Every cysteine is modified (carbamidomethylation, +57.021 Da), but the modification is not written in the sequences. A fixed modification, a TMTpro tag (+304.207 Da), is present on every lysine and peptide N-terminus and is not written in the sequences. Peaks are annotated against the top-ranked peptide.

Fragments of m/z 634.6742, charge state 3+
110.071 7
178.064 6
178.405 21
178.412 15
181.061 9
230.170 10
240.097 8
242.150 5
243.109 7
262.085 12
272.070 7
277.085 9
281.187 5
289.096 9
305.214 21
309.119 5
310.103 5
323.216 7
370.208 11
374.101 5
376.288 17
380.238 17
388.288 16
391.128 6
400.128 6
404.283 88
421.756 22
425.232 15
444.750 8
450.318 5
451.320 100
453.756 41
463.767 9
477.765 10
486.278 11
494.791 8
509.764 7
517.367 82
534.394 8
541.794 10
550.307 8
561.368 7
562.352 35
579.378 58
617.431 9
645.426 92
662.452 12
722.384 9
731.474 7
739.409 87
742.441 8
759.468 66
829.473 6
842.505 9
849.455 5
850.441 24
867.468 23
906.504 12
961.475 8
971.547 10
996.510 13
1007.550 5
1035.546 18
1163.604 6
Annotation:
451.320 → y1
579.378 → y2
739.409 → y3
370.208 → y3 2+
867.468 → y4
996.510 → y5
404.283 → b1
517.367 → b2
645.426 → b3
759.468 → b4
906.504 → b5
1035.546 → b6
1163.604 → b7
561.368 → y2-H2O
562.352 → y2-NH3
722.384 → y3-NH3
849.455 → y4-H2O
850.441 → y4-NH3
742.441 → b4-NH3
842.505 → b5-CH4SO
971.547 → b6-CH4SO
376.288 → a1
617.431 → a3
731.474 → a4
1007.550 → a6
242.150 → int(LQ)
243.109 → int(QN)
262.085 → int(NM(+15.99))
277.085 → int(M(+15.99)E)
289.096 → int(QC)
391.128 → int(NM(+15.99)E)
305.214 → tag ion
Best candidate: VLQNM(+15.99)EQCQK, secure, 99%
PTMs: oxidation on M5
Cleavages seen: 9 of 9
Protein: Protein SAAL1 (SAAL1, Q96ER3)
Taxon: Homo sapiens
Measured neutral mass: 1901.001 Da
Order not shown by the fragments: none

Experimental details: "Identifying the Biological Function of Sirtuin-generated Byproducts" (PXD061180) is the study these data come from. The sample under study is from Homo sapiens. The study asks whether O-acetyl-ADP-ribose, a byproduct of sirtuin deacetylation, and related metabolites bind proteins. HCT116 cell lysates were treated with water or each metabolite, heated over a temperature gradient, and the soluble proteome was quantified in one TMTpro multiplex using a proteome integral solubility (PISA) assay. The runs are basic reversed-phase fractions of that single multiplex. The sample: strain: HCT116; material: cell lysate; extract: soluble fraction after 48-58 °C heat gradient; multiplexed treatments: water control, O-acetyl-ADP-ribose, ADP-ribose, nicotinamide, NAD, AMP (1 mM each). Protease for the digest: trypsin. Peptides were fragmented with HCD and the spectra were recorded on Orbitrap Fusion Lumos.